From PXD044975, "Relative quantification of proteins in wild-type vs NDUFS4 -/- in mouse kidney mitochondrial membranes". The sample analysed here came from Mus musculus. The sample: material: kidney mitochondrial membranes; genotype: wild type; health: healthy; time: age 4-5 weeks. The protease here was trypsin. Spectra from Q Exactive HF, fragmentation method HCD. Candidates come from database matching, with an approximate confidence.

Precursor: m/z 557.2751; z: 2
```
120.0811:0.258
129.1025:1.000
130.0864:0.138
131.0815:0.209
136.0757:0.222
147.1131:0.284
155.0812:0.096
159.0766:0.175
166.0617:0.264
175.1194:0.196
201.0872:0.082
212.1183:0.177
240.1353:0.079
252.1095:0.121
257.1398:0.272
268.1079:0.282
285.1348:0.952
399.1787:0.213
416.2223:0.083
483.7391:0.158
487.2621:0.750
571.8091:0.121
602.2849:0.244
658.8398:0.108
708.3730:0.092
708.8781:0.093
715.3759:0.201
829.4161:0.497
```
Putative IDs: {"FHNLN[+0.9840]AGPSR": "99%"}
Precursor error: -0.6 ppm
Explained intensity: 55%
Bonds covered: 7 of 9
Taxon: Mus musculus
Order taken from the database: G7-S9
Fragment matches:
| m/z | ion |
|---|---|
| 120.0811 | imm F |
| 155.0812 | GP internal |
| 175.1194 | y(1) |
| 252.1095 | HN internal |
| 257.1398 | a(2) |
| 285.1348 | b(2) |
| 399.1787 | b(3) |
| 416.2223 | y(4) |
| 483.7391 | y(9)^2 |
| 487.2621 | y(5) |
| 602.2849 | y(6) |
| 715.3759 | y(7) |
| 829.4161 | y(8) |